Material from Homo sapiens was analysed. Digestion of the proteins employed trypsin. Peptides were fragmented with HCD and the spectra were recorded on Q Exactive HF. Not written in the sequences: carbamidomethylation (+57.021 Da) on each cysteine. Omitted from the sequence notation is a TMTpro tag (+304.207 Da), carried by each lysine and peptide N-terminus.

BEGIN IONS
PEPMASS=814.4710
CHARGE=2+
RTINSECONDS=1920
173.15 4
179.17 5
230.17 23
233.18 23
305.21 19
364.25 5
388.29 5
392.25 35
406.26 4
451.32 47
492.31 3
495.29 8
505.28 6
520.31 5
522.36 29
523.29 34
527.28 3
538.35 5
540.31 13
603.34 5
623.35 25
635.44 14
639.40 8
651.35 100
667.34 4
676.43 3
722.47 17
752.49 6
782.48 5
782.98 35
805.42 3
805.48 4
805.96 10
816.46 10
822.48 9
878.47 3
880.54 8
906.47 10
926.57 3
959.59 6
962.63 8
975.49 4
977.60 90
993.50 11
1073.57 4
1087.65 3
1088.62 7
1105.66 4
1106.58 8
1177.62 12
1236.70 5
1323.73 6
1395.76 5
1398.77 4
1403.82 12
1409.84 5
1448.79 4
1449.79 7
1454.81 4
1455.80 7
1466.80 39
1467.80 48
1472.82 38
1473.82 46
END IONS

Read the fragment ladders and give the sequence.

Converting the precursor at m/z 814.4710 (2+) to neutral mass gives 1626.927 Da.

The y series goes from the C-terminus, and its starting value is water plus a proton (19.018):
y1 451.32: +432.30 = K(+304.21)
y2 522.36: +71.04 = A
y3 635.44: +113.08 = L/I
y4 722.47: +87.03 = S
y6 880.54: +158.07 = tentatively A + S, or G + T, order unknown
y7 977.60: +97.06 = P
y8 1105.66: +128.06 = Q
y9 1236.70: +131.04 = M
MH+ minus the last y ion: 391.23 = S with the terminal +304.21

b ladder as read from the N-terminus, with a proton (1.007) as the base:
b1 392.25: +391.24 = S with the terminal +304.21
b2 523.29: +131.04 = M
b3 651.35: +128.06 = Q
b5 805.42: +154.07 = tentatively G + P, order unknown
b6 906.47: +101.05 = T
b7 993.50: +87.03 = S
b8 1106.58: +113.08 = L/I
b9 1177.62: +71.04 = A
Gap between the last b ion and the whole peptide (MH+, less water): 432.30 = K(+304.21)

Between the cleavages of b 805.42 and y 880.54, by the precursor mass: 57.02 = G

Peptide match SMQPGTSLAK; calc. mass 1626.926 Da. These steps cannot tell L from I.

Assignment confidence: firm
Labelled peaks: 305.21 (tag ion), 364.25 (a1), 392.25 (b1), 451.32 (y1), 495.29 (a2), 505.28 (b2-18), 522.36 (y2), 523.29 (b2), 527.28 (internal-PGTSLA), 623.35 (a3), 635.44 (y3), 651.35 (b3), 722.47 (y4), 805.42 (b5), 805.96 (prec-17(2+)), 878.47 (a6), 880.54 (y6), 906.47 (b6), 959.59 (y7-18), 975.49 (b7-18), 977.60 (y7), 993.50 (b7), 1087.65 (y8-18), 1088.62 (y8-17), 1105.66 (y8), 1106.58 (b8), 1177.62 (b9), 1236.70 (y9)